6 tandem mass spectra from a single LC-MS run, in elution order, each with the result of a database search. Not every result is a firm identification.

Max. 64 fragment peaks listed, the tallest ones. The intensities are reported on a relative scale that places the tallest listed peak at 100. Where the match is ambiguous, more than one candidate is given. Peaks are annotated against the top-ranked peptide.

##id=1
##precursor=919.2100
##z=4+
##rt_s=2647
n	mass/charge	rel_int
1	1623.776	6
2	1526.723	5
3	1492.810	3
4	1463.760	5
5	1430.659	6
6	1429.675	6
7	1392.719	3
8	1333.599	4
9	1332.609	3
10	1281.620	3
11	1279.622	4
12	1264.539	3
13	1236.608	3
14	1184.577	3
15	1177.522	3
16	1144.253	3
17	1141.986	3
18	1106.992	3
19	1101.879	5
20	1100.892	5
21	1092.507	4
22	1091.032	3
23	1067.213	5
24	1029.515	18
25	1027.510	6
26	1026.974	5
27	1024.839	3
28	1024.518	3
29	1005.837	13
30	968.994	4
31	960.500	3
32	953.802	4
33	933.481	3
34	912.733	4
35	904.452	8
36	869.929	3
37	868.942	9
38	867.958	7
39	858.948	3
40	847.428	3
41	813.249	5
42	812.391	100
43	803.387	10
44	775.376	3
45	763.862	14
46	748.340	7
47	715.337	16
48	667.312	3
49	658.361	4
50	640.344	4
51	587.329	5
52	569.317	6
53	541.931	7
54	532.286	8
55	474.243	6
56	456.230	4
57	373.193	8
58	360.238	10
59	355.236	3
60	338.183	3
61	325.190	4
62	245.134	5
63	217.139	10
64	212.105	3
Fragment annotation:
- y3, 360.238
- y5, 532.286
- y8, 775.376
- y13, 1332.609
- y14, 1429.675
- y14^2, 715.337
- y15, 1526.723
- y15^2, 763.862
- y16, 1623.776
- y16^2, 812.391
- y16^3, 541.931
- y17^2, 868.942
- y18^2, 904.452
- y22^2, 1091.032
- y29^3, 953.802
- y31^3, 1005.837
- y32^3, 1029.515
- y33^3, 1067.213
- y34^3, 1100.892
- b2, 245.134
- b3, 373.193
- b4, 474.243
- b5, 587.329
- b6, 658.361
- b15, 1492.810
- b18^2, 867.958
- b19^2, 933.481
- b20^2, 968.994
- y16-18^2, 803.387
- b4-18, 456.230
- b5-18, 569.317
- b18-18^2, 858.948
- a2, 217.139
Proposed peptides:
- MLQTLAGVNLAGHSVQGGMALPPPPHGHEGADGDGRK via the M+1 peak | 0.85

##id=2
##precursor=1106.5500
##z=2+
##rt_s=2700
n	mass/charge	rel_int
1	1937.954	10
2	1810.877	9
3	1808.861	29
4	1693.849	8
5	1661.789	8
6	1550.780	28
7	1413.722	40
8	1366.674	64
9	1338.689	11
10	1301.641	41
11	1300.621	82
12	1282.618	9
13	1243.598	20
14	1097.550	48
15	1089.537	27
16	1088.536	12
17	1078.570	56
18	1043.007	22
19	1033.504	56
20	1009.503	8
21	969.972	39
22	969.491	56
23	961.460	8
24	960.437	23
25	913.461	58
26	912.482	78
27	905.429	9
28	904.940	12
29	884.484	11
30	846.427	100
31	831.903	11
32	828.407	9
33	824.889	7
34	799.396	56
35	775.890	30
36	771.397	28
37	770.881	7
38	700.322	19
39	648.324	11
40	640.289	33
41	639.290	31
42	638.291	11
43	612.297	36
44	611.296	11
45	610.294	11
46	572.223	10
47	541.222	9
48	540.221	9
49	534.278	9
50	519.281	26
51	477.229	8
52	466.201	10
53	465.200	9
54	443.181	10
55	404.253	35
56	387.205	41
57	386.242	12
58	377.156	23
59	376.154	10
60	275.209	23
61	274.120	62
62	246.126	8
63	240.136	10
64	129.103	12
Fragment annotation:
- y2, 275.209
- y3, 404.253
- y4, 519.281
- y5, 648.324
- y7, 846.427
- y8, 1009.503
- y10, 1243.598
- y11, 1300.621
- y12, 1413.722
- y13, 1550.780
- y13^2, 775.890
- y15^2, 913.461
- y16^2, 969.972
- b2, 274.120
- b3, 387.205
- b4, 534.278
- b6, 799.396
- b7, 912.482
- b8, 969.491
- b11, 1366.674
- b14, 1693.849
- b15, 1808.861
- b15^2, 904.940
- b17^2, 1033.504
- y1-18, 129.103
- y3-18, 386.242
- y7-18, 828.407
- y11-18, 1282.618
- y14-17, 1661.789
- y16-17^2, 961.460
- b9-18, 1088.536
- b9-17, 1089.537
- b16-18^2, 960.437
- a2, 246.126
- a6, 771.397
- a7, 884.484
- a11, 1338.689
- precursor-18^2, 1097.550
- int PTED, 443.181
- int PTEDE, 572.223
- int PTEDEK, 700.322
Proposed peptides:
- SWLFQHIGHPYPTEDEKK | 0.98

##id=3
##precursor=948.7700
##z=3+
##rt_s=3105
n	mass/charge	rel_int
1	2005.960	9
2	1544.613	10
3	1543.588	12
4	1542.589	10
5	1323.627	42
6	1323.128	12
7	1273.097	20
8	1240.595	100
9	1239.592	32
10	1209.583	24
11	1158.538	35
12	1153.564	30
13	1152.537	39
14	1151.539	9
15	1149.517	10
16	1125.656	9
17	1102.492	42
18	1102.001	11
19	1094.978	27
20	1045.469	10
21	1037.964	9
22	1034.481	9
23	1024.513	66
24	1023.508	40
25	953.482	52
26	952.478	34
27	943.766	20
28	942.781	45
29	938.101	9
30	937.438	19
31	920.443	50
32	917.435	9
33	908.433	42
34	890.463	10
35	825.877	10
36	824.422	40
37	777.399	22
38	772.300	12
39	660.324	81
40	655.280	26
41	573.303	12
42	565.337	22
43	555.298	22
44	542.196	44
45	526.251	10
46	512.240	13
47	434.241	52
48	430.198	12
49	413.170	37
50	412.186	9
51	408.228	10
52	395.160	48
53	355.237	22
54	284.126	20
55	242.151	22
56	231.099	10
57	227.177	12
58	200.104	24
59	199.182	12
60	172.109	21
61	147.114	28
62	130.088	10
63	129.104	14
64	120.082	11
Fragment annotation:
- y1, 147.114
- y6, 660.324
- y8, 920.443
- y9, 1034.481
- y10, 1149.517
- y18^2, 1102.001
- y19^2, 1158.538
- y22^2, 1323.128
- b2, 200.104
- b4, 430.198
- y1-18, 129.104
- y1-17, 130.088
- b3-17, 284.126
- b4-18, 412.186
- b4-17, 413.170
- b5-17, 512.240
- a2, 172.109
- precursor-18^3, 942.781
- imm(F), 120.082
Proposed peptides:
- QATEVLNEYFYSHLN(deam)NPYPSEEAK | 0.60
- QATEVLNEYFYSHLNN(deam)PYPSEEAK | 0.20
- QATEVLN(deam)EYFYSHLNNPYPSEEAK | 0.10

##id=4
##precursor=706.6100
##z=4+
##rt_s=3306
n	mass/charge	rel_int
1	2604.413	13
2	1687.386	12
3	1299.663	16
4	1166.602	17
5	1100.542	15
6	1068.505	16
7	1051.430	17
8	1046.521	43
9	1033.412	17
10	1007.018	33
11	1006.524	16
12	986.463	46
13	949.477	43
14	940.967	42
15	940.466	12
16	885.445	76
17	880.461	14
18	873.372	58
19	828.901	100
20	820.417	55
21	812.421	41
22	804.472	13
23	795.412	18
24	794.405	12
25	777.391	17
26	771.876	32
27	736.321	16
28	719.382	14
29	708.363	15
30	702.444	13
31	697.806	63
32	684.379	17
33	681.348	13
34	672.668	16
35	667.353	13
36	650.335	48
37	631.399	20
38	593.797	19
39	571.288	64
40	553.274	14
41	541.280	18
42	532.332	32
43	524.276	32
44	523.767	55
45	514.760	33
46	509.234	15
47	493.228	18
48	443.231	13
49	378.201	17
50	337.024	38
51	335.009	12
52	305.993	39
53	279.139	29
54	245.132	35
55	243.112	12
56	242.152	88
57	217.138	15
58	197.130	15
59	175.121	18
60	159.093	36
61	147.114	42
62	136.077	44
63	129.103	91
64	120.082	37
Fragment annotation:
- y1, 147.114
- y4, 378.201
- y5, 493.228
- y7, 736.321
- y8, 873.372
- y9, 986.463
- y11^2, 593.797
- y12, 1299.663
- y12^2, 650.335
- y14^2, 771.876
- y15^2, 828.901
- y16^2, 885.445
- y17^2, 949.477
- b2, 242.152
- b4, 443.231
- b5, 571.288
- b6, 684.379
- b7, 812.421
- y1-18, 129.103
- y10-18^2, 541.280
- y17-18^2, 940.466
- y17-17^2, 940.967
- b5-18, 553.274
- b6-17, 667.353
- b7-17, 795.412
- int QN, 243.112
Proposed peptides:
- IQNSQLQLQLNQDLSILHQDDGSSK via the M+1 peak | 0.55
- IQNSQLQLQ(deam)LNQDLSILHQDDGSSK | 0.15
- IQNSQLQ(deam)LQLNQDLSILHQDDGSSK | 0.15

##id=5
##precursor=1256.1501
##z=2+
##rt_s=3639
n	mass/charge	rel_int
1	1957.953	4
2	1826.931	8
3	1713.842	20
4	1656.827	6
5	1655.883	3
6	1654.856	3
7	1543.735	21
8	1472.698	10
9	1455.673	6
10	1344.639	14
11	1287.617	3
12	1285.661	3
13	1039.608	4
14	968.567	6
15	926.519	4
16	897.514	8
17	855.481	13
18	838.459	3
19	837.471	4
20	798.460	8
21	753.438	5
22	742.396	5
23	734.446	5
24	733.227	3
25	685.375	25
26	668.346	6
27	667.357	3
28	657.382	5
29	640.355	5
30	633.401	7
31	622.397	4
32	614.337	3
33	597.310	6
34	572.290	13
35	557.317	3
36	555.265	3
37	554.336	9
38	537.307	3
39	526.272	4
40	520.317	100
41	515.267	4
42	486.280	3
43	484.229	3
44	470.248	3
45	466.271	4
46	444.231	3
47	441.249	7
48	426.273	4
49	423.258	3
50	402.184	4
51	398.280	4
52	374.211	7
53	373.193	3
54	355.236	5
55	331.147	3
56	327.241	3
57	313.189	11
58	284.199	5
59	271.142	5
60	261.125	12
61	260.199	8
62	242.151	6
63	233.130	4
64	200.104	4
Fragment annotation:
- y2, 260.199
- y13, 1543.735
- y14, 1656.827
- y15, 1713.842
- y16, 1826.931
- y17, 1957.953
- b5, 554.336
- b6, 685.375
- b7, 798.460
- b8, 855.481
- b9, 968.567
- b5-17, 537.307
- b6-18, 667.357
- b6-17, 668.346
- b8-18, 837.471
- b8-17, 838.459
- a6, 657.382
Proposed peptides:
- KATPRMIGLTVGFDKKDMM(ox)DIK | 0.50
- KATPRMIGLTVGFDKKDM(ox)MDIK | 0.40

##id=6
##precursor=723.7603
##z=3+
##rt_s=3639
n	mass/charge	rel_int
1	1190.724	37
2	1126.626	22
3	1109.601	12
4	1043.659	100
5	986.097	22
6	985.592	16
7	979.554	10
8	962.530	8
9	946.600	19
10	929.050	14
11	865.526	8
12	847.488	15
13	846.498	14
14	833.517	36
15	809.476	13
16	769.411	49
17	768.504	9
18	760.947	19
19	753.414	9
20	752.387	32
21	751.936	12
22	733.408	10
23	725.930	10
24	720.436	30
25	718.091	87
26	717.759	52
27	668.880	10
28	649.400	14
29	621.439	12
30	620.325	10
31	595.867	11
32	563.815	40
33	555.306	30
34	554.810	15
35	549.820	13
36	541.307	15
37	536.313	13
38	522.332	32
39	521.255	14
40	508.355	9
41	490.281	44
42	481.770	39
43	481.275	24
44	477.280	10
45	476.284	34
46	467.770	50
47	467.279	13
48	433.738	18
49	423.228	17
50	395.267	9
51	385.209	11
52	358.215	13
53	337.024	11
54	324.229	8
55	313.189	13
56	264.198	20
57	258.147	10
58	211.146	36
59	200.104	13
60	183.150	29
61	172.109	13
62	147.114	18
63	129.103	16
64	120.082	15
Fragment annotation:
- y1, 147.114
- y3, 423.228
- y4, 536.313
- y5, 649.400
- y6, 720.436
- y7, 833.517
- y8, 946.600
- y9, 1043.659
- y9^2, 522.332
- y10, 1190.724
- y10^2, 595.867
- y15^2, 929.050
- y16^2, 985.592
- b2, 200.104
- b3, 313.189
- b6, 769.411
- b6^2, 385.209
- b7^2, 433.738
- b8, 979.554
- b8^2, 490.281
- b9, 1126.626
- b9^2, 563.815
- b11^2, 668.880
- b13^2, 760.947
- y1-18, 129.103
- y2-18, 258.147
- b6-17, 752.387
- b8-17, 962.530
- b8-18^2, 481.275
- b8-17^2, 481.770
- b9-17, 1109.601
- b9-18^2, 554.810
- b9-17^2, 555.306
- b13-18^2, 751.936
- b15-17^2, 865.526
- a2, 172.109
- precursor-18^3, 717.759
- precursor-17^3, 718.091
- int PL-28, 183.150
- int PL, 211.146
- int PLL, 324.229
- int PLF, 358.215
- int PLLA, 395.267
- int PLLAL, 508.355
- int PLLALL, 621.439
- imm(F), 120.082
- y16^2 M+1, 986.097
Proposed peptides:
- QAIYRHPLFPLLALLFEK | 0.99

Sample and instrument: Organism(s): Homo sapiens. Proteins were proteolysed with trypsin. The peptide ions were fragmented by HCD.